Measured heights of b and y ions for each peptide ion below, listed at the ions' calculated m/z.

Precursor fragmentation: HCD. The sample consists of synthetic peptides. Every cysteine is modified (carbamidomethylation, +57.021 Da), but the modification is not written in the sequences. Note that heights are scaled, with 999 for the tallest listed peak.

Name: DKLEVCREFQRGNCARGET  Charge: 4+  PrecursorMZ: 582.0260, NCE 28
> 120.0655 52 y1+
> 244.1292 80 b2+
> 357.2133 38 b3+
> 451.2317 7 b7++
> 486.2558 9 b4+
> 487.9138 6 b11+++
> 527.5831 6 y13+++
> 533.2678 6 y5+
> 574.7649 7 y10++
> 580.9266 20 y14+++
> 613.9494 111 y15+++
> 648.2991 11 y11++
> 656.9636 407 y16+++
> 673.9915 17 b16+++
> 694.6583 999 y17+++
> 712.8204 14 y12++
> 737.3566 7 y18+++

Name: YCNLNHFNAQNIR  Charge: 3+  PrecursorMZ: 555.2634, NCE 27
> 175.1190 28 y1+
> 324.1013 218 b2+
> 401.6687 26 b6++
> 402.2459 72 y3+
> 438.1442 25 b3+
> 500.2596 88 y8++
> 530.3045 27 y4+
> 557.2811 191 y9++
> 601.3416 93 y5+
> 613.8231 130 y10++
> 670.8445 999 y11++
> 715.3846 178 y6+
> 750.8599 809 y12++
> 802.3301 61 b6+
> 862.4530 126 y7+
> 999.5119 29 y8+
> 1113.5548 26 y9+

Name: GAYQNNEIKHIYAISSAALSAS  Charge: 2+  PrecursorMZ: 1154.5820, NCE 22
> 292.1292 10 b3+
> 377.2031 19 y4+
> 448.2402 22 y5+
> 519.2773 20 y6+
> 534.2307 19 b5+
> 606.3093 29 y7+
> 693.3414 171 y8+
> 806.4254 55 y9+
> 808.4150 97 b14++
> 851.9310 40 b15++
> 877.4625 50 y10+
> 890.4003 21 b8+
> 895.4470 54 b16++
> 930.9656 189 b17++
> 944.9918 20 y18++
> 966.4841 760 b18++
> 1009.0211 119 y19++
> 1023.0262 999 b19++
> 1040.5259 41 y11+
> 1066.5422 589 b20++
> 1090.5527 38 y20++
> 1102.0608 623 b21++
> 1126.0713 28 y21++
> 1268.6382 69 b11+
> 1418.7638 21 y14+
> 1431.7015 60 b12+
> 1502.7386 40 b13+
> 1615.8228 139 b14+
> 1702.8547 17 b15+

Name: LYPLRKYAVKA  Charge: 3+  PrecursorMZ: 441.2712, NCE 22
> 218.1499 11 y2+
> 276.1630 2 y5++
> 277.1547 101 b2+
> 317.2183 1 y3+
> 388.2554 3 y4+
> 418.2610 2 y7++
> 467.7791 1 b7++
> 474.8031 9 y8++
> 523.3295 999 y9++
> 551.3188 3 y5+
> 604.8611 54 y10++
> 616.8793 5 b10++

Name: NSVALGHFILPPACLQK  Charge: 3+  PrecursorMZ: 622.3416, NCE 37
> 147.1128 106 y1+
> 202.0822 179 b2+
> 275.1714 32 y2+
> 301.1506 126 b3+
> 358.6916 66 y6++
> 372.1878 25 b4+
> 388.2554 58 y3+
> 407.2180 210 y7++
> 548.2861 110 y4+
> 619.3232 79 y5+
> 679.3522 95 b7+
> 716.3760 418 y6+
> 813.4287 999 y7+
> 826.4206 163 b8+
> 926.5128 109 y8+
> 939.5047 105 b9+
> 1039.5969 35 y9+
> 1052.5887 26 b10+
> 1186.6653 62 y10+

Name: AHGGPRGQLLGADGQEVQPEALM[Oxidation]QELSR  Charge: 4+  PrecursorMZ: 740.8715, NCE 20
> 175.1190 71 y1+
> 262.1510 118 y2+
> 375.2350 49 y3+
> 446.7315 54 y7++
> 472.5761 70 b15+++
> 494.2778 95 b10++
> 515.5903 282 b16+++
> 522.7885 64 b11++
> 548.6132 154 b17+++
> 558.3071 139 b12++
> 595.2977 839 y10++
> 615.8206 136 b13++
> 632.3362 124 y5+
> 644.3312 73 b14++
> 659.3270 78 y11++
> 690.3435 41 b21+++
> 708.3605 371 b15++
> 708.8612 351 y12++
> 772.8818 989 b16++
> 773.3825 999 y13++
> 779.3716 116 y6+
> 822.4161 365 b17++
> 886.4454 690 b18++
> 892.4557 135 y7+
> 963.4928 99 y8+
> 987.4653 93 y18++
> 999.4930 76 b20++
> 1092.5354 61 y9+
> 1189.5881 741 y10+
> 1317.6467 57 y11+

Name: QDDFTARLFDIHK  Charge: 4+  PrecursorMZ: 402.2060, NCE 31
> 142.5895 46 y2++
> 147.1128 456 y1+
> 199.1315 616 y3++
> 284.1717 914 y2+
> 333.8627 148 y8+++
> 367.5452 70 y9+++
> 397.2558 504 y3+
> 464.7718 81 y7++
> 500.2903 979 y8++
> 512.2827 327 y4+
> 550.8142 999 y9++
> 624.3484 210 y10++
> 659.3511 168 y5+
> 681.8619 52 y11++

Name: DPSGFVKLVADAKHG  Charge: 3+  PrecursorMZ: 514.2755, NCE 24
> 206.6188 35 y4++
> 213.0870 173 b2+
> 213.0982 122 y2+
> 264.1323 18 y5++
> 299.6508 103 y6++
> 300.1190 166 b3+
> 341.1932 19 y3+
> 349.1850 97 y7++
> 357.1405 41 b4+
> 366.1898 28 b7++
> 405.7271 88 y8++
> 412.2303 77 y4+
> 422.7318 107 b8++
> 469.7745 59 y9++
> 472.2660 89 b9++
> 504.2089 60 b5+
> 507.7846 47 b10++
> 519.3087 127 y10++
> 527.2573 184 y5+
> 565.2980 27 b11++
> 592.8430 141 y11++
> 598.2944 447 y6+
> 603.2773 99 b6+
> 621.3537 497 y12++
> 664.8641 999 b13++
> 664.8697 999 y13++
> 697.3628 115 y7+
> 713.3961 49 y14++
> 731.3723 53 b7+
> 810.4468 65 y8+
> 844.4564 170 b8+
> 943.5247 27 b9+
> 1014.5618 13 b10+
> 1200.6259 11 b12+

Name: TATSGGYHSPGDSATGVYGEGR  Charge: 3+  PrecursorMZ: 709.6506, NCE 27
> 173.0921 678 b2+
> 175.1190 131 y1+
> 232.1404 131 y2+
> 274.1397 155 b3+
> 291.1375 46 y5++
> 361.1830 62 y3+
> 418.2045 471 y4+
> 419.7063 101 y8++
> 566.2387 73 b12++
> 581.2678 999 y5+
> 609.7547 114 b13++
> 633.2914 128 y13++
> 680.3362 242 y6+
> 695.7971 93 b15++
> 724.3079 92 b16++
> 737.3577 803 y7+
> 745.3369 88 y15++
> 838.4053 491 y8+
> 855.3737 86 b18++
> 855.3793 86 y17++
> 883.8845 167 b19++
> 883.8901 167 y18++
> 909.4424 118 y9+
> 927.4061 252 y19++
> 977.9299 593 y20++
> 996.4745 124 y10+
> 1013.4485 69 y21++
> 1265.5757 170 y13+
> 1289.5393 77 b14+
> 1352.6077 74 y14+

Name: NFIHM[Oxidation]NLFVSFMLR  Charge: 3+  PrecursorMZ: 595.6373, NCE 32
> 175.1190 160 y1+
> 262.1186 74 b2+
> 283.6596 16 y4++
> 288.2030 49 y2+
> 387.1736 107 b6++
> 419.2435 161 y3+
> 443.7156 106 b7++
> 517.2498 15 b8++
> 566.3119 245 y4+
> 653.3439 999 y5+
> 659.2970 78 b5+
> 705.8547 16 y11++
> 752.4124 746 y6+
> 762.3967 47 y12++
> 773.3399 319 b6+
> 886.4240 290 b7+
> 899.4808 375 y7+
> 1012.5648 15 y8+
> 1033.4924 131 b8+
> 1273.6432 18 y10+

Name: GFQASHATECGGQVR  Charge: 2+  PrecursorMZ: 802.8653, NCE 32
> 175.1190 139 y1+
> 333.1557 141 b3+
> 557.7565 273 y10++
> 601.2726 264 y11++
> 628.2838 86 b6+
> 676.3195 267 y6+
> 699.3209 219 b7+
> 700.8204 98 y13++
> 805.3621 131 y7+
> 906.4098 603 y8+
> 977.4469 999 y9+
> 1114.5059 405 y10+
> 1201.5378 375 y11+
> 1272.5750 288 y12+

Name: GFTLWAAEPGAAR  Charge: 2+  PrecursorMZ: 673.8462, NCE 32
> 175.1190 64 y1+
> 205.0972 177 b2+
> 246.1561 22 y2+
> 306.1448 478 b3+
> 317.1932 23 y3+
> 374.2146 37 y4+
> 419.2289 59 b4+
> 464.7354 18 y9++
> 471.2674 796 y5+
> 600.3100 216 y6+
> 605.3082 65 b5+
> 645.3355 6 y12++
> 671.3471 607 y7+
> 676.3453 40 b6+
> 742.3842 999 y8+
> 747.3824 15 b7+
> 876.4250 8 b8+
> 928.4636 847 y9+
> 1041.5476 90 y10+
> 1142.5953 29 y11+